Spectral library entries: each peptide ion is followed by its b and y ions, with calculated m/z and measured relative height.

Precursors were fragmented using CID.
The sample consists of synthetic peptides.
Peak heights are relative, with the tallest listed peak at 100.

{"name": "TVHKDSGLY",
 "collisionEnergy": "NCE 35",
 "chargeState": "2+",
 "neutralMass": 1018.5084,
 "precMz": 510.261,
 "mz_values": [918.468, 838.442, 819.400, 725.358, 682.341, 668.336, 581.304, 554.246, 466.277, 459.738, 439.219, 419.725, 363.182, 352.187, 341.674, 338.182, 295.165, 291.156, 201.123, 182.081],
 "intensity_values": [1, 38, 16, 11, 8, 25, 2, 4, 17, 5, 17, 100, 12, 28, 7, 14, 3, 5, 16, 80],
 "annotation": ["y8", "b8", "y7", "b7", "y6", "b6", "b5", "y5", "b4", "y8(2+)", "y4", "b8(2+)", "b7(2+)", "y3", "y6(2+)", "b3", "y2", "b5(2+)", "b2", "y1"]}

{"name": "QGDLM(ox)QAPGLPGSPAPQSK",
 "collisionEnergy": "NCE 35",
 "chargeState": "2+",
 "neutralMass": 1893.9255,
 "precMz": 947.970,
 "mz_values": [1766.874, 1748.827, 1709.853, 1661.795, 1594.826, 1533.737, 1481.742, 1436.684, 1365.647, 1334.706, 1268.594, 1206.648, 1181.562, 1135.611, 1124.541, 1038.558, 1027.488, 981.536, 914.404, 883.941, 868.452, 857.382, 855.430, 797.917, 771.400, 760.329, 741.375, 714.378, 689.292, 667.857, 627.346, 568.309, 561.234, 530.293, 459.256, 414.198, 362.203, 301.114],
 "intensity_values": [1, 1, 1, 1, 1, 1, 2, 6, 1, 5, 5, 13, 2, 98, 1, 4, 36, 3, 1, 1, 100, 1, 1, 2, 1, 17, 1, 2, 2, 1, 11, 2, 2, 1, 8, 1, 1, 1],
 "annotation": ["y18", "b18", "y17", "b17", "y16", "b16", "y15", "b15", "b14", "y14", "b13", "y13", "b12", "y12", "b11", "y11", "b10", "y10", "b9", "y18(2+)", "y9", "b8", "y17(2+)", "y16(2+)", "y8", "b7", "y15(2+)", "y7", "b6", "y14(2+)", "y6", "y12(2+)", "b5", "y5", "y4", "b4", "y3", "b3"]}

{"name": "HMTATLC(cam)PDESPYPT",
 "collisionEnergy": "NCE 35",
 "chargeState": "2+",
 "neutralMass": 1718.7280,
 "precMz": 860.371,
 "mz_values": [1600.677, 1503.624, 1451.636, 1350.588, 1340.561, 1279.551, 1243.508, 1178.503, 1156.476, 1065.419, 1027.434, 912.407, 905.389, 815.354, 808.336, 800.842, 752.316, 693.309, 670.784, 655.323, 622.258, 578.742, 564.266, 542.239, 514.220, 477.234, 441.191, 408.181, 380.182, 370.154, 269.107],
 "intensity_values": [1, 100, 1, 2, 2, 7, 50, 6, 32, 54, 5, 2, 98, 95, 2, 9, 10, 1, 3, 37, 1, 1, 15, 3, 1, 15, 2, 1, 3, 1, 1],
 "annotation": ["b14", "b13", "y13", "y12", "b12", "y11", "b11", "y10", "b10", "y9", "b9", "b8", "y8", "b7", "y7", "b14(2+)", "b13(2+)", "y6", "b12(2+)", "b6", "b11(2+)", "b10(2+)", "y5", "b5", "b9(2+)", "y4", "b4", "b7(2+)", "y3", "b3", "b2"]}

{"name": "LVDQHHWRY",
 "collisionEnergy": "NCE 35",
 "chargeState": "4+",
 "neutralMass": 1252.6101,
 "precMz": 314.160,
 "mz_values": [798.379, 661.320, 593.304, 524.262, 521.236, 463.723, 456.245, 399.693, 380.849, 365.685, 358.186, 347.827, 338.182, 331.164, 328.187, 306.152, 297.156, 266.798, 262.634, 244.126, 221.112, 213.160, 182.081],
 "intensity_values": [1, 1, 1, 2, 13, 4, 1, 2, 100, 1, 1, 24, 1, 2, 9, 1, 2, 1, 2, 3, 1, 4, 1],
 "annotation": ["y5", "y4", "b5", "y3", "y7(2+)", "y6(2+)", "b4", "y5(2+)", "y8(3+)", "b6(2+)", "b8(3+)", "y7(3+)", "y2", "y4(2+)", "b3", "b7(3+)", "b5(2+)", "y5(3+)", "y3(2+)", "b6(3+)", "y4(3+)", "b2", "y1"]}

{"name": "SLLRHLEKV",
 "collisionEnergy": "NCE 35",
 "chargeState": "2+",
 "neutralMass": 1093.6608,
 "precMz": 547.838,
 "mz_values": [1007.636, 977.589, 894.552, 849.494, 781.468, 720.452, 625.367, 607.367, 504.322, 489.298, 488.308, 470.309, 447.780, 425.251, 391.238, 375.224, 314.207, 313.187, 304.187, 246.181, 201.123],
 "intensity_values": [1, 10, 11, 30, 2, 13, 1, 6, 25, 100, 38, 43, 22, 22, 3, 5, 3, 4, 5, 22, 5],
 "annotation": ["y8", "b8", "y7", "b7", "y6", "b6", "y5", "b5", "y8(2+)", "b8(2+)", "y4", "b4", "y7(2+)", "b7(2+)", "y6(2+)", "y3", "b3", "y5(2+)", "b5(2+)", "y2", "b2"]}

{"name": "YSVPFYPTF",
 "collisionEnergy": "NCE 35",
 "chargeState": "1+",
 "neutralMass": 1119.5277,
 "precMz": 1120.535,
 "mz_values": [957.472, 955.456, 870.440, 854.408, 771.371, 757.356, 674.318, 594.292, 527.250, 364.187],
 "intensity_values": [1, 6, 12, 1, 100, 27, 1, 1, 13, 9],
 "annotation": ["y8", "b8", "y7", "b7", "y6", "b6", "y5", "b5", "y4", "y3"]}

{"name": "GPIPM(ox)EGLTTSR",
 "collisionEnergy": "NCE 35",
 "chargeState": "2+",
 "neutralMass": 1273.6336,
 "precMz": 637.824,
 "mz_values": [1217.620, 1120.567, 1100.529, 1013.497, 1007.483, 912.450, 910.430, 811.402, 763.394, 698.318, 634.352, 609.313, 577.330, 560.787, 512.254, 504.245, 464.246, 455.719, 382.201, 365.218, 363.199, 268.166, 262.151],
 "intensity_values": [1, 1, 1, 1, 31, 1, 1, 1, 2, 1, 1, 4, 1, 5, 1, 100, 2, 1, 1, 1, 1, 3, 1],
 "annotation": ["y11", "y10", "b11", "b10", "y9", "b9", "y8", "b8", "y7", "b7", "y6", "y11(2+)", "y5", "y10(2+)", "b5", "y9(2+)", "y4", "y8(2+)", "y7(2+)", "b4", "y3", "b3", "y2"]}

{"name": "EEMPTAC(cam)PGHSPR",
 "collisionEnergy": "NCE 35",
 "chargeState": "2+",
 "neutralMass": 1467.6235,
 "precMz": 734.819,
 "mz_values": [1339.588, 1294.519, 1210.546, 1197.466, 1110.434, 1079.505, 982.452, 973.375, 916.354, 881.405, 819.301, 810.368, 670.298, 659.271, 650.337, 605.776, 588.233, 553.284, 540.256, 496.263, 491.730, 487.186, 441.206, 405.687, 390.133, 359.204, 272.172, 259.092],
 "intensity_values": [1, 2, 5, 10, 10, 36, 9, 2, 6, 9, 15, 34, 44, 31, 68, 46, 8, 7, 100, 7, 4, 3, 5, 2, 3, 16, 6, 8],
 "annotation": ["y12", "b12", "y11", "b11", "b10", "y10", "y9", "b9", "b8", "y8", "b7", "y7", "y12(2+)", "b6", "y6", "y11(2+)", "b5", "y5", "y10(2+)", "y4", "y9(2+)", "b4", "y8(2+)", "y7(2+)", "b3", "y3", "y2", "b2"]}

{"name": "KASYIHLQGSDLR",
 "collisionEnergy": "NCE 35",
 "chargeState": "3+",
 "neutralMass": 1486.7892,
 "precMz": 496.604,
 "mz_values": [1201.632, 1038.569, 998.542, 941.520, 925.485, 813.462, 788.426, 700.378, 680.354, 675.342, 657.346, 644.836, 601.320, 600.804, 563.319, 547.283, 543.291, 519.788, 499.775, 490.262, 471.264, 463.246, 450.235, 407.235, 403.230, 394.717, 350.692, 338.175, 288.203, 282.163, 274.145, 245.635, 200.139, 175.119],
 "intensity_values": [1, 1, 1, 1, 2, 4, 5, 7, 30, 8, 2, 13, 85, 99, 4, 10, 1, 1, 1, 1, 9, 5, 1, 4, 1, 3, 6, 1, 100, 1, 1, 1, 1, 3],
 "annotation": ["y10", "y9", "b9", "b8", "y8", "b7", "y7", "b6", "y12(2+)", "y6", "b12(2+)", "y11(2+)", "y10(2+)", "b11(2+)", "b5", "y5", "b10(2+)", "y9(2+)", "b9(2+)", "y4", "b8(2+)", "y8(2+)", "b4", "b7(2+)", "y3", "y7(2+)", "b6(2+)", "y6(2+)", "y2", "b5(2+)", "y5(2+)", "y4(2+)", "b2", "y1"]}

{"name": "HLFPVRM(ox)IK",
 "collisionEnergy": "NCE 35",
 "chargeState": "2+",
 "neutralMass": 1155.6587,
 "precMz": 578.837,
 "mz_values": [1019.607, 1010.560, 906.523, 897.476, 759.455, 750.441, 662.402, 594.340, 563.333, 510.307, 505.784, 495.271, 453.765, 449.242, 407.232, 398.219, 380.231, 375.724, 331.705, 260.197, 251.150, 248.139],
 "intensity_values": [9, 6, 100, 2, 69, 2, 1, 2, 5, 18, 20, 1, 5, 4, 2, 23, 55, 1, 1, 1, 67, 1],
 "annotation": ["y8", "b8", "y7", "b7", "y6", "b6", "y5", "b5", "y4", "y8(2+)", "b8(2+)", "b4", "y7(2+)", "b7(2+)", "y3", "b3", "y6(2+)", "b6(2+)", "y5(2+)", "y2", "b2", "b4(2+)"]}

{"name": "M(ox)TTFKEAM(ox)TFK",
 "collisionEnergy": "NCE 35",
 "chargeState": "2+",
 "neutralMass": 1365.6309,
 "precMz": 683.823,
 "mz_values": [1220.533, 1219.603, 1118.555, 1073.464, 1017.507, 972.417, 870.439, 825.381, 754.344, 742.344, 625.301, 613.301, 610.770, 559.781, 542.264, 537.236, 509.257, 497.206, 486.712, 435.723, 413.194, 395.229, 350.138, 313.154, 307.154, 294.181, 249.090],
 "intensity_values": [25, 5, 45, 16, 73, 17, 82, 17, 30, 100, 24, 65, 43, 43, 24, 12, 13, 10, 4, 3, 2, 27, 10, 1, 1, 22, 40],
 "annotation": ["b10", "y10", "y9", "b9", "y8", "b8", "y7", "b7", "b6", "y6", "b5", "y5", "b10(2+)", "y9(2+)", "y4", "b9(2+)", "y8(2+)", "b4", "b8(2+)", "y7(2+)", "b7(2+)", "y3", "b3", "b5(2+)", "y5(2+)", "y2", "b2"]}

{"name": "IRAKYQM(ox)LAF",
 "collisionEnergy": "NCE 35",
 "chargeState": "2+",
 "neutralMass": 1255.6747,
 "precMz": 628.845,
 "mz_values": [1143.598, 1091.603, 1020.566, 987.497, 916.460, 907.482, 788.365, 760.446, 632.388, 572.303, 546.305, 510.787, 497.243, 494.252, 469.325, 458.733, 454.245, 380.727, 350.207, 341.230, 316.698, 270.192, 237.123],
 "intensity_values": [1, 2, 2, 5, 1, 8, 3, 20, 5, 2, 100, 31, 28, 1, 19, 4, 6, 2, 1, 3, 1, 10, 2],
 "annotation": ["y9", "b9", "b8", "y8", "y7", "b7", "y6", "b6", "b5", "y9(2+)", "b9(2+)", "b8(2+)", "y4", "y8(2+)", "b4", "y7(2+)", "b7(2+)", "b6(2+)", "y3", "b3", "b5(2+)", "b2", "y2"]}

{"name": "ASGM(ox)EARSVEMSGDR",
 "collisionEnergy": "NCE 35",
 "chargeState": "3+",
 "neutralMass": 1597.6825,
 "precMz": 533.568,
 "mz_values": [1252.530, 1236.564, 1165.498, 1107.521, 1036.484, 1034.457, 905.415, 880.383, 806.346, 793.351, 764.330, 720.814, 719.314, 712.793, 694.282, 692.303, 655.279, 626.768, 618.786, 583.252, 565.240, 563.213, 554.264, 518.746, 517.732, 492.176, 453.211, 434.199, 403.677, 397.179, 363.133, 360.161, 347.645, 347.167, 290.146, 283.124, 217.603, 216.098, 175.119, 174.087, 159.076],
 "intensity_values": [1, 1, 1, 1, 1, 4, 12, 4, 8, 3, 19, 98, 8, 9, 100, 59, 10, 21, 31, 30, 47, 5, 24, 42, 70, 11, 33, 44, 9, 4, 4, 7, 36, 36, 4, 6, 2, 2, 6, 1, 3],
 "annotation": ["b12", "y11", "b11", "y10", "y9", "b10", "b9", "y8", "b8", "y7", "y14(2+)", "y13(2+)", "b7", "b14(2+)", "y6", "y12(2+)", "b13(2+)", "b12(2+)", "y11(2+)", "b11(2+)", "y5", "b6", "y10(2+)", "y9(2+)", "b10(2+)", "b5", "b9(2+)", "y4", "b8(2+)", "y7(2+)", "b4", "b7(2+)", "y6(2+)", "y3", "y2", "y5(2+)", "y4(2+)", "b3", "y1", "y3(2+)", "b2"]}